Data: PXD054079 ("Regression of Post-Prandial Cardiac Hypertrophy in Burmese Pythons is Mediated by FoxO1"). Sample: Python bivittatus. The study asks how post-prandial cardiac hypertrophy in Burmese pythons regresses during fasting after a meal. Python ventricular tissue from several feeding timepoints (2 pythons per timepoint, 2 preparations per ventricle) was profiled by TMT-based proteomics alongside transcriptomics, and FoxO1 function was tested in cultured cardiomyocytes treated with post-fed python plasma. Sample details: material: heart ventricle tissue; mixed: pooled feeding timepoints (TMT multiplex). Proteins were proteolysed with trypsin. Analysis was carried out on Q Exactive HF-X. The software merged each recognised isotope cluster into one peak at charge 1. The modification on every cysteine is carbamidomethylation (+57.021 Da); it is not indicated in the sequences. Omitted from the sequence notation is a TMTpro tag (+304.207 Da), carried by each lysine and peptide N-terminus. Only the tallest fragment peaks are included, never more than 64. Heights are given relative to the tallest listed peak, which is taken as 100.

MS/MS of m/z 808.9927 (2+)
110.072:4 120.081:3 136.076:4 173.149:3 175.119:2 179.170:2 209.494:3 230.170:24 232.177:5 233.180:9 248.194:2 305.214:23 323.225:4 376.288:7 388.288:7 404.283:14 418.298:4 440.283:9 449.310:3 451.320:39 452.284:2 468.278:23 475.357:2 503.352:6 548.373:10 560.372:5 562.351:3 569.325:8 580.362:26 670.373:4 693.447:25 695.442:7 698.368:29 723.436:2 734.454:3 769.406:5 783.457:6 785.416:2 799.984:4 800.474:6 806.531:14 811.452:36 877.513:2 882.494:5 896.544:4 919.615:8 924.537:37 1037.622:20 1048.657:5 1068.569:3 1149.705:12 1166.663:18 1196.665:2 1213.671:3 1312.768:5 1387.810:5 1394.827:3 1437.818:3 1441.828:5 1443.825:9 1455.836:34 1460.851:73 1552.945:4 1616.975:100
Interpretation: YTELLLEK, probability 99%
PTMs: only the fixed ones | Molecular formula: C63[13C]14H127N11[15N]4O21 | Calculated mass: 1615.9682 Da | Matched intensity: 61% | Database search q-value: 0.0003 | Taxon: Python bivittatus | Precursor neutral mass: 1615.971 Da | Residues whose order the peaks leave open: none
Ions assigned:
m/z 136.076: imm(Y)
m/z 305.214: cleaved tag
m/z 440.283: a1
m/z 451.320: y1
m/z 468.278: b1
m/z 562.351: y2-H2O
m/z 569.325: b2
m/z 580.362: y2
m/z 670.373: a3
m/z 693.447: y3
m/z 698.368: b3
m/z 783.457: a4
m/z 799.984: precursor-H2O 2+
m/z 800.474: precursor-NH3 2+
m/z 806.531: y4
m/z 811.452: b4
m/z 896.544: a5
m/z 919.615: y5
m/z 924.537: b5
m/z 1037.622: b6
m/z 1048.657: y6
m/z 1149.705: y7
m/z 1166.663: b7
m/z 1616.975: precursor